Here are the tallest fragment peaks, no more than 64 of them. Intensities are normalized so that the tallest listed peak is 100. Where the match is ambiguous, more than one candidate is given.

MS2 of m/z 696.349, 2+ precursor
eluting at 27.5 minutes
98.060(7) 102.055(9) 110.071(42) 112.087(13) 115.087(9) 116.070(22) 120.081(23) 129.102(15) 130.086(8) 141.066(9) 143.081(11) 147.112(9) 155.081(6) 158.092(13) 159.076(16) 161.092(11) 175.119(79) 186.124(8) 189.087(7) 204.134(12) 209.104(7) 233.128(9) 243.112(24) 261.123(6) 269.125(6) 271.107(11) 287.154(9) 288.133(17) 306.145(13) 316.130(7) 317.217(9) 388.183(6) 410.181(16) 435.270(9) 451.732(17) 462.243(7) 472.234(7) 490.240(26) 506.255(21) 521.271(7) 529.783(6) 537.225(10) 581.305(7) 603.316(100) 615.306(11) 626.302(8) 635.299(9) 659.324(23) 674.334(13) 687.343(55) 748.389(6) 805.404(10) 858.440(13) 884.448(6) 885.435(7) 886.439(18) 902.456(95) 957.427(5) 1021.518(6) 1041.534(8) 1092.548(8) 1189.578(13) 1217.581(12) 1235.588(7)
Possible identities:
1. [Carbamidomethyl]-EFRPGIETTER (prob. 0.85)
2. none of these (prob. 0.15)
Mods: carbamidomethylation on the N-terminus | Molecular formula: C59H94N18O21 | Theoretical neutral mass: 1390.6841 Da | Share of listed intensity explained: 62% | Cleavages seen: 8 of 10 | From protein: Glycerol kinase (glpK, P0A6F4) | Organism: Escherichia coli | Stretches of unproven order: T8-E10
What each peak is: 603.316 -> y10²⁺; 902.456 -> y8; 175.119 -> y1; 687.343 -> parent-H2O²⁺; 490.240 -> b3; 120.081 -> immonium F; 506.255 -> y4; 886.439 -> b7; 451.732 -> y8²⁺; 159.076 -> a1; 158.092 -> y1-NH3; 112.087 -> immonium R-NH3; 1189.578 -> a10; 306.145 -> a2; 858.440 -> a7; 1217.581 -> b10; 805.404 -> y7; 635.299 -> y5; 102.055 -> immonium E; 626.302 -> b5-H2O; 1041.534 -> y9-NH3; 462.243 -> a3; 316.130 -> b2-H2O; 472.234 -> b3-H2O; 521.271 -> y9-NH3²⁺; 885.435 -> y8-NH3; 529.783 -> y9²⁺; 748.389 -> y6; 388.183 -> y3-NH3; 155.081 -> int. PG; 884.448 -> y8-H2O

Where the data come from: Sample from Escherichia coli. Cleaved with trypsin. MS/MS on Q Exactive, fragmentation by HCD.